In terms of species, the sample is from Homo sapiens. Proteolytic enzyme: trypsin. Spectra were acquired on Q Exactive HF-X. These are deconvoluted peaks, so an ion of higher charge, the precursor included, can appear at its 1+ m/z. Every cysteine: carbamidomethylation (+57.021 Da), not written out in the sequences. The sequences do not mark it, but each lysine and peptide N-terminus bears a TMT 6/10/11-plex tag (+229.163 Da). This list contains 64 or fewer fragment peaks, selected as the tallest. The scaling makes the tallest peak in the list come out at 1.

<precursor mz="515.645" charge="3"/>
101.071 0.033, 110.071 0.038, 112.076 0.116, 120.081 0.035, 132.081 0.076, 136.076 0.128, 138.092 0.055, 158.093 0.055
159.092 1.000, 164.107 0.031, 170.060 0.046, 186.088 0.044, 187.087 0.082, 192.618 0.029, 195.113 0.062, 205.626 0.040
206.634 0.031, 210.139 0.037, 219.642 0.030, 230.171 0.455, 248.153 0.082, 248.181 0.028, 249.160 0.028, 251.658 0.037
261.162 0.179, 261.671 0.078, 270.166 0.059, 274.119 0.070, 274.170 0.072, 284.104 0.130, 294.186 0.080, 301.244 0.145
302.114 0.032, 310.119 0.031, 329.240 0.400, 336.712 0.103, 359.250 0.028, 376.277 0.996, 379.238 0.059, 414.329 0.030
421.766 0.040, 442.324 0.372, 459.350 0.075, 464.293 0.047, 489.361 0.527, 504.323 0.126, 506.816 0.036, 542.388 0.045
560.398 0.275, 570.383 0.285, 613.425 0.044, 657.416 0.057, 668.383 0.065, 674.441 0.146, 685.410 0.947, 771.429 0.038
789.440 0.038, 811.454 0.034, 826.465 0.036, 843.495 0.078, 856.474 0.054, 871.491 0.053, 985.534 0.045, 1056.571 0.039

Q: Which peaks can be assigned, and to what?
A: 376.277 is y1; 489.361 is y2; 560.398 is y3; 674.441 is y4; 329.240 is b1; 442.324 is b2; 570.383 is b3; 685.410 is b4; 871.491 is b5; 985.534 is b6; 1056.571 is b7; 359.250 is y1-NH3; 657.416 is y4-NH3; 843.495 is y5-NH3; 668.383 is b4-NH3; 301.244 is a1; 414.329 is a2; 542.388 is a3; 158.093 is int NA-CO; 186.088 is int NA; 274.119 is int DW-CO; 302.114 is int DW; 101.071 is imm Q; 159.092 is imm W; 230.171 is whole tag

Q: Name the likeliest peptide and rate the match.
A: VLQDWNALK - secure, 99%

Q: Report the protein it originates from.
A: E3 ubiquitin-protein ligase UBR5 (UBR5, O95071), residues 1332 to 1340.

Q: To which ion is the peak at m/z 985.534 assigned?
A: The peak at m/z 985.534 is the ion b6, which here means the first 6 residues (VLQDWN), charge 1+.